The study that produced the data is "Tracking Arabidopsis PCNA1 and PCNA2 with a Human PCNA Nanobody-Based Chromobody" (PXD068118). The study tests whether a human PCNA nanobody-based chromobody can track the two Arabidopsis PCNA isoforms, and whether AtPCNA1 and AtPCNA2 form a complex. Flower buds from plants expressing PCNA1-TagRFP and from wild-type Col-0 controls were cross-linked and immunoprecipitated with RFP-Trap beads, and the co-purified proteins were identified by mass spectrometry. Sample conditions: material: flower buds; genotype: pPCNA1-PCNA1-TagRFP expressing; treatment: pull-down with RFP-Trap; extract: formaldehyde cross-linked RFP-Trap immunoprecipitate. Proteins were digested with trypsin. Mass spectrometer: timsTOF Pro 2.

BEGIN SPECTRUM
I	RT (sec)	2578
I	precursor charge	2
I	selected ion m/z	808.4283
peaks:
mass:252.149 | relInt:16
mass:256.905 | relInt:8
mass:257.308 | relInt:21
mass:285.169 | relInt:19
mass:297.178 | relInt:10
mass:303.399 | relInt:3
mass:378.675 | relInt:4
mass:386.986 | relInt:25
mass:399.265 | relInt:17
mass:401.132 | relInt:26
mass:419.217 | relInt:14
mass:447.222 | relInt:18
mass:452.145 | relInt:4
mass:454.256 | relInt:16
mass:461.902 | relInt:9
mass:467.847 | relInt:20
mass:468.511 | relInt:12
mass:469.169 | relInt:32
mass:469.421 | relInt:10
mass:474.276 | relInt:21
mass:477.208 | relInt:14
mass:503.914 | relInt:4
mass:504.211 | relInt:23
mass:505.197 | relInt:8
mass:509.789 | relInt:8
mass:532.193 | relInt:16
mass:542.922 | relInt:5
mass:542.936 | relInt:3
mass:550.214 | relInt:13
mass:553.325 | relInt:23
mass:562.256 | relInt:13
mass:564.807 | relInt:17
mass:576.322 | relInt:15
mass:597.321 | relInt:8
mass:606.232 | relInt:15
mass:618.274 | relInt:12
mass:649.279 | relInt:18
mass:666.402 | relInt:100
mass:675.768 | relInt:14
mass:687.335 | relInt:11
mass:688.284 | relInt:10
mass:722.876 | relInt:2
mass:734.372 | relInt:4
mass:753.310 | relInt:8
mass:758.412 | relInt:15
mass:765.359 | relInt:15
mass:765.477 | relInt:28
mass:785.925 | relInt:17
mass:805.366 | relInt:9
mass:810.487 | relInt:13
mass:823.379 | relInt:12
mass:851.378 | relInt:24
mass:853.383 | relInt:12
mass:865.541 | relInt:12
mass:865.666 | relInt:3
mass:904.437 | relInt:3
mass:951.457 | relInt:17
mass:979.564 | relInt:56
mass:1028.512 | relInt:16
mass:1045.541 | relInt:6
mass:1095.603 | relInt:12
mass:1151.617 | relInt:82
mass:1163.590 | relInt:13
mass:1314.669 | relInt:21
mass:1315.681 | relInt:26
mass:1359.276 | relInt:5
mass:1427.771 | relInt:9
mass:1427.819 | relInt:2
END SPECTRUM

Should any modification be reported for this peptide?
Negative.

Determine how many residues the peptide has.
It contains 15 residues.

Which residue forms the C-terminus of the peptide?
Arginine (R)

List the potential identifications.
TSLYGDDVVIVAAHR (99%)

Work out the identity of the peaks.
454.26 = y4, 553.33 = y5 +V, 666.40 = y6 +I, 765.48 = y7 +V, 979.56 = y9 +DV, 1151.62 = y11 +GD, 576.32 = y11²⁺, 1314.67 = y12 +Y, 1427.77 = y13 +L, 851.38 = b8, 447.22 = b4-H2O, 1315.68 = y12+i

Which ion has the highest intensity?
m/z 666.402 is labelled y6, which refers to the last 6 residues (IVAAHR), charge 1+.

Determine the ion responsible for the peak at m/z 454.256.
m/z 454.256 represents y4, namely the last 4 residues (AAHR), charge 1+.